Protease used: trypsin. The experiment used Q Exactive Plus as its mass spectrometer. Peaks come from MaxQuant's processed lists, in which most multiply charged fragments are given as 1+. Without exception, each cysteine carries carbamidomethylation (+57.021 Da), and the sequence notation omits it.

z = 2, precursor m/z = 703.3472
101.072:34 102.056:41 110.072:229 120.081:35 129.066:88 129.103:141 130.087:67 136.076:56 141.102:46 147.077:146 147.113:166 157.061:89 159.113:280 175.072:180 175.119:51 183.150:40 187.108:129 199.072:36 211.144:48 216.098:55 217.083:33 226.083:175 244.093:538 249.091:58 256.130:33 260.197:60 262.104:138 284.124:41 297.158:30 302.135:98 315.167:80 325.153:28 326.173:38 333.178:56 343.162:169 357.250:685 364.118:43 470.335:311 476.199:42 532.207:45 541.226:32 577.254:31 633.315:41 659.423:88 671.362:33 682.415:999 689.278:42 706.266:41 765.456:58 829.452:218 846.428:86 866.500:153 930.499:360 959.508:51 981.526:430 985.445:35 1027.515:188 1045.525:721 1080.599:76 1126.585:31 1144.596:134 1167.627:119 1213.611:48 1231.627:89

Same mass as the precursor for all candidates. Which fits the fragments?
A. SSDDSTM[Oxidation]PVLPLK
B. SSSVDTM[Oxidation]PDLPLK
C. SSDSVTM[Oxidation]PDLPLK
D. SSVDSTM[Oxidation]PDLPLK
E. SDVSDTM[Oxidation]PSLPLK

(B)

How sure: confident, 99%
What each peak is: y1-18 = 129.103, y1-17 = 130.087, a2 = 147.077, y1 = 147.113, b2-18 = 157.061, int. SV-28 = 159.113, b2 = 175.072, int. LP-28 = 183.150, int. SV = 187.108, int. DT-18 = 199.072, int. LP = 211.144, int. DT = 217.083, b3-18 = 244.093, int. TM[Oxidation] = 249.091, y2 = 260.197, b3 = 262.104, int. SVD-18 = 284.124, int. SVD = 302.135, int. PDL = 326.173, b4-18 = 343.162, y3 = 357.250, int. DTM[Oxidation] = 364.118, y4 = 470.335, b5 = 476.199, b6 = 577.254, y6 = 682.415, b7-18 = 706.266, y7-64 = 765.456, y7 = 829.452, y8-64 = 866.500, y8 = 930.499, y9-64 = 981.526, b10-64 = 985.445, y9-18 = 1027.515, y9 = 1045.525, y10-64 = 1080.599, y10-18 = 1126.585, y10 = 1144.596, y11-64 = 1167.627, y11-18 = 1213.611, y11 = 1231.627